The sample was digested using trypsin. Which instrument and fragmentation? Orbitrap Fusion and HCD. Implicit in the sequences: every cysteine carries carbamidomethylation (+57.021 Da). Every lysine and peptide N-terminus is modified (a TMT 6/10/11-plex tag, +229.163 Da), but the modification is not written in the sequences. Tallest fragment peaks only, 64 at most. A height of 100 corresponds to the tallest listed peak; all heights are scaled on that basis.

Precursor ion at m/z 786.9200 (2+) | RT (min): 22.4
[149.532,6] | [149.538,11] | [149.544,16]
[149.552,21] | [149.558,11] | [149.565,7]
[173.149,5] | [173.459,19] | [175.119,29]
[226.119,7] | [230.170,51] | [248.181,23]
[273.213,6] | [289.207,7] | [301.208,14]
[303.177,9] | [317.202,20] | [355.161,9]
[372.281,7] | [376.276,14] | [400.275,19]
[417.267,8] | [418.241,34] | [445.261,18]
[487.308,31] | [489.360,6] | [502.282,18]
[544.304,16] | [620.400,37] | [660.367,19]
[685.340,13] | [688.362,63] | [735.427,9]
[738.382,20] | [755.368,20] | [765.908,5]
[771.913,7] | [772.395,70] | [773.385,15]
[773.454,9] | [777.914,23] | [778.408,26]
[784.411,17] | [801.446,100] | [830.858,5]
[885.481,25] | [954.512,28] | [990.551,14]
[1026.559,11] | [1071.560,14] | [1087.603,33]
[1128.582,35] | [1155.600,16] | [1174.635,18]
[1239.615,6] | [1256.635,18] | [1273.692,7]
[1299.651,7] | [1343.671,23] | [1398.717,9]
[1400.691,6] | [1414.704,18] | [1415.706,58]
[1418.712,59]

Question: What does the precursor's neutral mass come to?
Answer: Neutral mass = 2 × (m/z − 1.00728) = 1571.825 Da.

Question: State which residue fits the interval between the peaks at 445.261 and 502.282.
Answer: The match is glycine (G): gap 57.021, residue mass 57.021.

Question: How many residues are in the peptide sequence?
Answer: It contains 12 residues.

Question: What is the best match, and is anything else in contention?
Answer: SQGWLPQEGSVR
Reliability: 99%

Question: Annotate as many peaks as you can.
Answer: 175.119 [y1], 226.119 [internal PQ], 230.170 [intact tag], 289.207 [a1], 317.202 [b1], 355.161 [internal PQE], 417.267 [a2], 418.241 [y4], 445.261 [b2], 502.282 [b3], 660.367 [a4], 688.362 [b4], 755.368 [y7-NH3], 772.395 [y7], 773.454 [a5], 777.914 [parent-H2O++], 778.408 [parent-NH3++], 801.446 [b5], 885.481 [y8], 1026.559 [b7], 1071.560 [y9], 1128.582 [y10], 1155.600 [b8], 1239.615 [y11-NH3], 1256.635 [y11], 1299.651 [b10], 1398.717 [b11]